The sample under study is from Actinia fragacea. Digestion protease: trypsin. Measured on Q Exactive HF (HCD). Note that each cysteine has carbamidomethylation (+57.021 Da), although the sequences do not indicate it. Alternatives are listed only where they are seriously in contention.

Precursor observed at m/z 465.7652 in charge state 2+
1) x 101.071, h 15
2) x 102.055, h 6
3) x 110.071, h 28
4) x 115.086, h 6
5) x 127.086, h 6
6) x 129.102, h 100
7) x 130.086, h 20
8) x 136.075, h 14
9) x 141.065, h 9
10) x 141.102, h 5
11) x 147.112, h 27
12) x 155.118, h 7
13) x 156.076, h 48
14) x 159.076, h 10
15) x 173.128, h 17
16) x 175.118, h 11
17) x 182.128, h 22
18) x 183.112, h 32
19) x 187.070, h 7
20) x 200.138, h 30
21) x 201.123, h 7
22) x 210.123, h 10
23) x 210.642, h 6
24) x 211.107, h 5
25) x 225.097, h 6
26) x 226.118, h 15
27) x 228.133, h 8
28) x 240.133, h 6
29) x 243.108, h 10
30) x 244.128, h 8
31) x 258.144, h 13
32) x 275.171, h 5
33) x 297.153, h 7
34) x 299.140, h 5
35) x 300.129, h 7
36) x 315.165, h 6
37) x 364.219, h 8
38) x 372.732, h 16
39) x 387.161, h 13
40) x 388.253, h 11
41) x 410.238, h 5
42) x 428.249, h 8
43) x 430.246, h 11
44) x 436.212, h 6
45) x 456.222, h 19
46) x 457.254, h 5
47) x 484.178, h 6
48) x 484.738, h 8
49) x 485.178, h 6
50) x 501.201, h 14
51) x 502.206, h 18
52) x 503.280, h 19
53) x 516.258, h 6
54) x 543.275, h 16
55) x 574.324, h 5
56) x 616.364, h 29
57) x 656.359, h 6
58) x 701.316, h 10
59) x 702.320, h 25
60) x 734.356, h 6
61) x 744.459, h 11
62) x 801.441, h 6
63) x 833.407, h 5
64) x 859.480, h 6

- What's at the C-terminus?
  It is lysine (K).

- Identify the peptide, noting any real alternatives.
    ADKLDLQK	99%

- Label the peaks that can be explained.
  147.11 is y1, 275.17 is y2, 388.25 is y3, 503.28 is y4, 616.36 is y5, 744.46 is y6, 372.73 is y6^2+, 859.48 is y7, 430.25 is y7^2+, 187.07 is b2, 315.17 is b3, 428.25 is b4, 543.28 is b5, 656.36 is b6, 129.10 is y1-18, 130.09 is y1-17, 258.14 is y2-17, 364.22 is y6-17^2+, 297.15 is b3-18, 410.24 is b4-18, 159.08 is a2, 457.25 is p-17^2+, 101.07 is imm. Q

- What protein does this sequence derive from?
  Major antigen-like (LOC116302485, A0A6P8ILG1, Actinia tenebrosa), residues 155 to 162.